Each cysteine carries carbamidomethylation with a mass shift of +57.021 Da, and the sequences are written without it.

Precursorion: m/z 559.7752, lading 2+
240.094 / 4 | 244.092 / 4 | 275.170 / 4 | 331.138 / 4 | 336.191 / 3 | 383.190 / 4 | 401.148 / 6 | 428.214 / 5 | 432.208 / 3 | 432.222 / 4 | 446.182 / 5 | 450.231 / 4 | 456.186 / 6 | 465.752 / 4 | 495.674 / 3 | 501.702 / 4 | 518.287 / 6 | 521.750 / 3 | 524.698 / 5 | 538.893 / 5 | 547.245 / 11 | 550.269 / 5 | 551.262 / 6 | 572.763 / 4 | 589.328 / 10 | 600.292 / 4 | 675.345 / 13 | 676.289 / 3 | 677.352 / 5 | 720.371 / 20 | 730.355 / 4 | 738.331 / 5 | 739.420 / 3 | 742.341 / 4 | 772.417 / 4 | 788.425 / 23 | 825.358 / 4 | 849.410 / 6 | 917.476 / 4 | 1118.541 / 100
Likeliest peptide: SNELKDEGAR
Confidence: almost certain
PTMs: none
Elemental formula: C44H75N15O19
Theoretical neutral mass: 1117.5364 Da
Precursor error: -0.5 ppm
Intensity explained: 51%
Bond coverage: 5 of 9
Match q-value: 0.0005
Protein match: Ribonuclease inhibitor (Rnh1, Q91VI7)
Species: Mus musculus
Measured neutral mass: 1117.536 Da
Residues whose order the peaks leave open: S1-N2, E7-R10
Ion assignments: 432.22 (y4), 450.23 (y8-H2O^2+), 547.25 (y5), 551.26 (precursor-NH3^2+), 675.35 (y6), 788.43 (y7), 917.48 (y8), 1118.54 (precursor)

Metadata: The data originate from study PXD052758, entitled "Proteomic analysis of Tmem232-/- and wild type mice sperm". Organism: Mus musculus. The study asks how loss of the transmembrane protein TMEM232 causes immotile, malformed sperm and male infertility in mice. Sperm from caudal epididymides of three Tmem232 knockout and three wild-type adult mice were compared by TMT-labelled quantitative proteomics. The proteins were cleaved with trypsin. Note that the instrument was timsTOF Pro. Note that fragments of known charge are reported as if singly charged.